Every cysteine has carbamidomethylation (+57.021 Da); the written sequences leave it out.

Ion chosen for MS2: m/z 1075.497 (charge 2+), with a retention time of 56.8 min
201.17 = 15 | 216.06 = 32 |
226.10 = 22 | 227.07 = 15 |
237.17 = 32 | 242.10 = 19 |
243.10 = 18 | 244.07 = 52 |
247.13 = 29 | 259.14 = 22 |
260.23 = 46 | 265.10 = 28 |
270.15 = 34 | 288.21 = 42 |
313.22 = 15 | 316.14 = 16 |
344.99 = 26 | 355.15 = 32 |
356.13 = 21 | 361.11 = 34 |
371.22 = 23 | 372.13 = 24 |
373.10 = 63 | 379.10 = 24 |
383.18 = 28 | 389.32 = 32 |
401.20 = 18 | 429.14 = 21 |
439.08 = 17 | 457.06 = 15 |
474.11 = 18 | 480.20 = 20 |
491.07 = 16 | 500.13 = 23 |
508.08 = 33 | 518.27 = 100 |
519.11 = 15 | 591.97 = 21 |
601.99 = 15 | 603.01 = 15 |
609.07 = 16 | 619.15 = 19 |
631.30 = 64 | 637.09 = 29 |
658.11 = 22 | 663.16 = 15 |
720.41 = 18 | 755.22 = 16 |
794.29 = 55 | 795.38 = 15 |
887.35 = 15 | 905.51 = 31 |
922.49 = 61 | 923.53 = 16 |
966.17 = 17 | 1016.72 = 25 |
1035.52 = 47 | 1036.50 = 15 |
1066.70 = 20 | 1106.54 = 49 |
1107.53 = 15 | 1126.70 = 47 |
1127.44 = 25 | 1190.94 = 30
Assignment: YTNEEYDEALQYIEELK (confidence 99%)
Intensity explained: 50%
Protein match: Uncharacterized protein YwgA (ywgA, P71046)
Location: 147-163
Species: Bacillus subtilis
Neutral mass: 2148.979 Da
Residues whose order the peaks leave open: Y1-T2, Y6-E8, L16-K17
Labelled peaks: 260.23: y2, 389.32: y3, 518.27: y4, 631.30: y5, 794.29: y6, 922.49: y7, 1035.52: y8, 1106.54: y9, 265.10: b2, 379.10: b3, 508.08: b4, 637.09: b5, 242.10: y2-H2O, 371.22: y3-H2O, 372.13: y3-NH3, 247.13: b2-H2O, 361.11: b3-H2O, 491.07: b4-NH3, 619.15: b5-H2O, 237.17: a2, 480.20: a4, 887.35: a7, 1066.70: parent-H2O++, 519.11: y4 isotope, 795.38: y6 isotope, 923.53: y7 isotope, 1036.50: y8 isotope, 1107.53: y9 isotope

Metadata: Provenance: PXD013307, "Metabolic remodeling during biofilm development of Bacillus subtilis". The sample was prepared from Bacillus subtilis subsp. subtilis NCIB 3610 = ATCC 6051 = DSM 10. Recorded for this sample: strain: NCIB 3610; material: pellicle biofilm cells; time: 28 h. The proteins had been digested by trypsin. Fragmentation technique: HCD. Expect fragment mass errors of up to 0.5 m/z.